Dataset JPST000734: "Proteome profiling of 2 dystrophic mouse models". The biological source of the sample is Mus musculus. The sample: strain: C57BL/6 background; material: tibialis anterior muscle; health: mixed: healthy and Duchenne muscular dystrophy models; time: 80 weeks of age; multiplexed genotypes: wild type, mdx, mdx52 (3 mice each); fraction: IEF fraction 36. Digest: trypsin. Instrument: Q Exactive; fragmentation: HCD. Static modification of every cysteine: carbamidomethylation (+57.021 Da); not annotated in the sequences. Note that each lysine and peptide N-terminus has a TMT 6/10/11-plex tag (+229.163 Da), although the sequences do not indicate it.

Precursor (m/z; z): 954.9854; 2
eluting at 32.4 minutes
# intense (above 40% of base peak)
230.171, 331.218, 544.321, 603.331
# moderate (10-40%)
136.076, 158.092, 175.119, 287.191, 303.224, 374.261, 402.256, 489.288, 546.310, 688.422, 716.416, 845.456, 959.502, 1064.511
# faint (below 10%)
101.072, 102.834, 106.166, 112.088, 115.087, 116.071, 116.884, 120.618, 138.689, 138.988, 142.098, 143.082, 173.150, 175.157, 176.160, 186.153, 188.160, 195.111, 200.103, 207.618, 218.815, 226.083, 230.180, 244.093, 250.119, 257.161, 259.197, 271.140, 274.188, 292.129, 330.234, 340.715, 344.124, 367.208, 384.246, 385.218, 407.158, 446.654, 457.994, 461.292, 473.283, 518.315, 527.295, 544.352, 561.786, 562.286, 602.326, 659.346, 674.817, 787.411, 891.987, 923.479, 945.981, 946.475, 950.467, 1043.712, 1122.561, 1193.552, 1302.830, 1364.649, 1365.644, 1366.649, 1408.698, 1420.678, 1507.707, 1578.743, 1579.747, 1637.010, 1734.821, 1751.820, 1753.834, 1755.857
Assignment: TASGGIENYQDAAQVR (very strong, 99%)
Chemical formula: C77[13C]4H130N23[15N]O29; Calculated mass: 1907.9540 Da; Mass error: +1.2 ppm; Cleavages seen: 15 of 15; Observed mass: 1907.956 Da; Residues the ladder does not order: none
Fragment annotation: 544.321 (y5), 230.171 (tag ion), 603.331 (b5), 331.218 (b1), 175.119 (y1), 402.256 (b2), 303.224 (a1), 716.416 (b6), 845.456 (b7), 489.288 (b3), 959.502 (b8), 374.261 (a2), 688.422 (a6), 136.076 (imm. Y), 158.092 (y1-NH3), 546.310 (b4), 1064.511 (y9), 1507.707 (b13), 1366.649 (b11 M+1), 473.283 (y4), 946.475 (prec-NH3++), 271.140 (int. AAQ), 274.188 (y2), 461.292 (a3), 257.161 (y2-NH3), 1365.644 (b11), 244.093 (int. EN), 407.158 (int. ENY), 1122.561 (b9), 1579.747 (y15 M+1), 950.467 (y8), 143.082 (int. AA), 527.295 (y5-NH3), 1578.743 (y15), 384.246 (b2-H2O), 1420.678 (y13), 112.088 (imm. R-NH3), 659.346 (y6), 101.072 (imm. Q), 1193.552 (y10), 292.129 (int. YQ), 200.103 (int. AQ), 787.411 (y7), 945.981 (prec-H2O++), 385.218 (y3-NH3), 518.315 (a4), 226.083 (int. EN-H2O), 115.087 (int. AA-CO)